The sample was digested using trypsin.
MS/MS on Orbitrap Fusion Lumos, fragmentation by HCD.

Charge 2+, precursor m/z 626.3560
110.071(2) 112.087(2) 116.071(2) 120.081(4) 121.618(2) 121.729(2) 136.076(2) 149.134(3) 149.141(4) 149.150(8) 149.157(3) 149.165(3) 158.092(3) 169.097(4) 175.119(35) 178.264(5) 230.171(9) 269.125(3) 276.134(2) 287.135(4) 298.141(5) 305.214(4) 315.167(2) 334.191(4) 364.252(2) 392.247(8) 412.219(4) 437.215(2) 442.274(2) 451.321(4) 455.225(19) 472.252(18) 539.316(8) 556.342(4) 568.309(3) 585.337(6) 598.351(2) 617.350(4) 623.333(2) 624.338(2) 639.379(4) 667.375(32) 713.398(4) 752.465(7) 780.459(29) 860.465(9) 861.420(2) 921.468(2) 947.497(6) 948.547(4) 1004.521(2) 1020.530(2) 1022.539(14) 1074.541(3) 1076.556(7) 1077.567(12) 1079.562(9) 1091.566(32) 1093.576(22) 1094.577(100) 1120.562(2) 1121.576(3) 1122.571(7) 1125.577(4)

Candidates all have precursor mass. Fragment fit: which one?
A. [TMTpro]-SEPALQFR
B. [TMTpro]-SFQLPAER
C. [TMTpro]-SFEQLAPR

Option B. In terms of matched b and y ions, the counts are 3 for A, 10 for B and 5 for C.

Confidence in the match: 0.99
Peak labels:
| m/z | ion |
|---|---|
| 112.087 | imm R-NH3 |
| 120.081 | imm F |
| 158.092 | y1-NH3 |
| 175.119 | y1 |
| 287.135 | y2-NH3 |
| 298.141 | int(PAE) |
| 305.214 | whole tag |
| 364.252 | a1 |
| 392.247 | b1 |
| 455.225 | y4-NH3 |
| 472.252 | y4 |
| 539.316 | b2 |
| 568.309 | y5-NH3 |
| 585.337 | y5 |
| 617.350 | precursor-H2O²⁺ |
| 639.379 | a3 |
| 667.375 | b3 |
| 713.398 | y6 |
| 752.465 | a4 |
| 780.459 | b4 |
| 860.465 | y7 |
| 948.547 | b6 |